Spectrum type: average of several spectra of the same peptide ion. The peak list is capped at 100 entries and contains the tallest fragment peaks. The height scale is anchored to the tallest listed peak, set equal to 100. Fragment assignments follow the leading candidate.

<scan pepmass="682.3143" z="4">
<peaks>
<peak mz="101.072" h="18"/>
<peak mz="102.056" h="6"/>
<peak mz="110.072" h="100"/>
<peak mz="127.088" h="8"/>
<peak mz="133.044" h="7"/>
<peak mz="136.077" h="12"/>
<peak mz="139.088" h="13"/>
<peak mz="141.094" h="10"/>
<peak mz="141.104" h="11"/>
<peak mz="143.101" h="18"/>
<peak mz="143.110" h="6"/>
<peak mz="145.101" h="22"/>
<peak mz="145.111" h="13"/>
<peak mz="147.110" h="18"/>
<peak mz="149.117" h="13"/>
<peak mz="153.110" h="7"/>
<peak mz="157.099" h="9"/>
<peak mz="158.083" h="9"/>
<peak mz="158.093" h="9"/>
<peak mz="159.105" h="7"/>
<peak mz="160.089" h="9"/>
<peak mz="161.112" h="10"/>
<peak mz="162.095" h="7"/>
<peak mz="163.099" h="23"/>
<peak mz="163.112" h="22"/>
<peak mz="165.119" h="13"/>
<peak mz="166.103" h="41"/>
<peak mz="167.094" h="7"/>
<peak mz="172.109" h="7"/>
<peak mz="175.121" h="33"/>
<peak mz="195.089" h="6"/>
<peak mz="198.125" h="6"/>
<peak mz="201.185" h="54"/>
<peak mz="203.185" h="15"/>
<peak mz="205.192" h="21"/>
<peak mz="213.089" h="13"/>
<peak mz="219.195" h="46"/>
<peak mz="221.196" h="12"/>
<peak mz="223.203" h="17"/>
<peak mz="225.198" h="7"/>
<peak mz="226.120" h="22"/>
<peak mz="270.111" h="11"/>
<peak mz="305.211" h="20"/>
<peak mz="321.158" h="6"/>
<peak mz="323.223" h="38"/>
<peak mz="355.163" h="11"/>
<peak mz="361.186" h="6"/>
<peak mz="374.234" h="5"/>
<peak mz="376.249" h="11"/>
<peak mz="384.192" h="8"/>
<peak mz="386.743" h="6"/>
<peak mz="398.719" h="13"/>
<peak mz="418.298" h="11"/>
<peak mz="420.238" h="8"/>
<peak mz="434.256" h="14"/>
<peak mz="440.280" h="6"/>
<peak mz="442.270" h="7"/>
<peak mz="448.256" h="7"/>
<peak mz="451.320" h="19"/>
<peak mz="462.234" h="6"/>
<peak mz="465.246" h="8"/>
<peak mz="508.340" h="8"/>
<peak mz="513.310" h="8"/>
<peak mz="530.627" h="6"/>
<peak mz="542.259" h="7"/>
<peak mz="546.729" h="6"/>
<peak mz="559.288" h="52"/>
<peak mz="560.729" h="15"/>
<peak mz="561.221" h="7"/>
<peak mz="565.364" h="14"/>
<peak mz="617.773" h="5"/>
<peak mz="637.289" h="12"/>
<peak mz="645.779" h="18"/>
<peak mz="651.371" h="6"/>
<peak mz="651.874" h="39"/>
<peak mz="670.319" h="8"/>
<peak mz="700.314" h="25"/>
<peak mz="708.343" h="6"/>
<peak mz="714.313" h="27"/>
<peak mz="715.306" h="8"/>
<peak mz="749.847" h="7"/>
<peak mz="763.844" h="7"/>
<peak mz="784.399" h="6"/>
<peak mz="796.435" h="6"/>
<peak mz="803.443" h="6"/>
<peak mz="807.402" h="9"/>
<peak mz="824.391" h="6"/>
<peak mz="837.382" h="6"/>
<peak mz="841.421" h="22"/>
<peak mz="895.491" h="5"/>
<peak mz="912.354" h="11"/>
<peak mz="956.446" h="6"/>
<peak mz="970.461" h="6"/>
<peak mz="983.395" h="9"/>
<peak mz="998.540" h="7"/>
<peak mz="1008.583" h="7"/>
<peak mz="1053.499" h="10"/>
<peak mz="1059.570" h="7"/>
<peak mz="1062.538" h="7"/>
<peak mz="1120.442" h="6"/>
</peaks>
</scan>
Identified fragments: y_1+ 175.121, y_3+ 361.186, y_4+ 462.234, y_5+ 559.288, y_7+ 784.399, y_8+ 841.421, y_9+ 956.446, y_10+ 1053.499, b_1+ 465.246, b_3+ 637.289, b_5+ 912.354, b_6+ 983.395, b_7+ 1120.442, b_7++ 560.729, b_9++ 645.779, b_10++ 714.313, b_11++ 763.844, b_12++ 837.382, y_1-NH3+ 158.093, y_5-NH3+ 542.259, y_6-NH3+ 670.319, y_7-NH3++ 384.192, y_8-NH3+ 824.391, internal-PDG 270.111, immonium Q 101.072, immonium E 102.056, immonium H 110.072, immonium C(cam) 133.044, intact tag 305.211, b_7++ isotope 561.221
Call: (+304.21)-C(+57.02)GN(+0.98)C(+57.02)DAHLGHVFPDGPQPTGER, probability 0.99
PTMs: an iTRAQ 8-plex tag on the N-terminus, carbamidomethylation on C1, deamidation on N3 and carbamidomethylation on C4
Calculated mass: 2725.2280 Da
Bonds covered: 16 of 21
Source protein: Peptide methionine sulfoxide reductase MsrB (msrB, P0A746)
Protein positions: 95-116
Residues the ladder does not order: G2-N3, C4-D5, L8-G9, P16-Q17, G20-E21

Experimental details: The origin of the sample is Escherichia coli. The data were collected using HCD fragmentation.